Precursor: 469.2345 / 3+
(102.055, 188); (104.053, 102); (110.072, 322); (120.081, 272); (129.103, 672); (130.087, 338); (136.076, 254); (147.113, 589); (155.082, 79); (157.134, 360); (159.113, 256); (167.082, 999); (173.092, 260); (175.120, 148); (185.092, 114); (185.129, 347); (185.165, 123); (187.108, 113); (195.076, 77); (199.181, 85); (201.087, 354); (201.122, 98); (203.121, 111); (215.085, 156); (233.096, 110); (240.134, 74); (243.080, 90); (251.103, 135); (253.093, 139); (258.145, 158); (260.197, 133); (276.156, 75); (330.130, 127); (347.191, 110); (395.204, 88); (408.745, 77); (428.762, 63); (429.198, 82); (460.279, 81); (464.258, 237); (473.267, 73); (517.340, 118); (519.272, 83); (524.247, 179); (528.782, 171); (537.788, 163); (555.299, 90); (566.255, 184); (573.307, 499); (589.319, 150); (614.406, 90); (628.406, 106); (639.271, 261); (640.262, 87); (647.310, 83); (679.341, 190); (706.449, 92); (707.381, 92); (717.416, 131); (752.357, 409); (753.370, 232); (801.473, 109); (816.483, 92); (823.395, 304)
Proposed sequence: EMAEEVKEIAEK, probability 99%
Explained intensity: 35%
Bonds covered: 10 of 11
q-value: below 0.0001
Organism: Ectocarpus siliculosus
Order not shown by the fragments: E1-M2
Assigned peaks:
(102.055, 188) [a(1)]; (104.053, 102) [immonium M]; (110.072, 322) [?]; (120.081, 272) [?]; (129.103, 672) [y(1)-18]; (130.087, 338) [y(1)-17]; (136.076, 254) [?]; (147.113, 589) [y(1)]; (155.082, 79) [?]; (157.134, 360) [?]; (159.113, 256) [?]; (167.082, 999) [?]; (173.092, 260) [?]; (175.120, 148) [?]; (185.092, 114) [?]; (185.129, 347) [?]; (185.165, 123) [?]; (187.108, 113) [?]; (195.076, 77) [?]; (199.181, 85) [?]; (201.087, 354) [?]; (201.122, 98) [?]; (203.121, 111) [?]; (215.085, 156) [?]; (233.096, 110) [a(2)]; (240.134, 74) [?]; (243.080, 90) [b(2)-18]; (251.103, 135) [?]; (253.093, 139) [?]; (258.145, 158) [y(2)-18]; (260.197, 133) [?]; (276.156, 75) [y(2)]; (330.130, 127) [int AEE]; (347.191, 110) [y(3)]; (395.204, 88) [?]; (408.745, 77) [y(7)(2+)]; (428.762, 63) [?]; (429.198, 82) [int AEEV]; (460.279, 81) [y(4)]; (464.258, 237) [y(8)-18(2+)]; (473.267, 73) [y(8)(2+)]; (517.340, 118) [?]; (519.272, 83) [?]; (524.247, 179) [?]; (528.782, 171) [y(9)-18(2+)]; (537.788, 163) [y(9)(2+)]; (555.299, 90) [?]; (566.255, 184) [?]; (573.307, 499) [y(10)(2+)]; (589.319, 150) [y(5)]; (614.406, 90) [?]; (628.406, 106) [?]; (639.271, 261) [?]; (640.262, 87) [?]; (647.310, 83) [?]; (679.341, 190) [?]; (706.449, 92) [?]; (707.381, 92) [?]; (717.416, 131) [y(6)]; (752.357, 409) [?]; (753.370, 232) [?]; (801.473, 109) [?]; (816.483, 92) [y(7)]; (823.395, 304) [?]
Probably co-isolated: IALDEYGR [z=2] - y(1) 175.120, b(2) 185.129, y(3) 395.204, y(4) 524.247, y(5) 639.271, y(6) 752.357, y(7) 823.395

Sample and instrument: Source organism: Ectocarpus siliculosus. Experimental condition: strain: Ec32; material: histones from isolated nuclei; extract: acid-extracted histones, SDS-PAGE gel band, protease digest. Digestion: trypsin. Fragmentation by HCD; spectra measured on Q Exactive HF-X.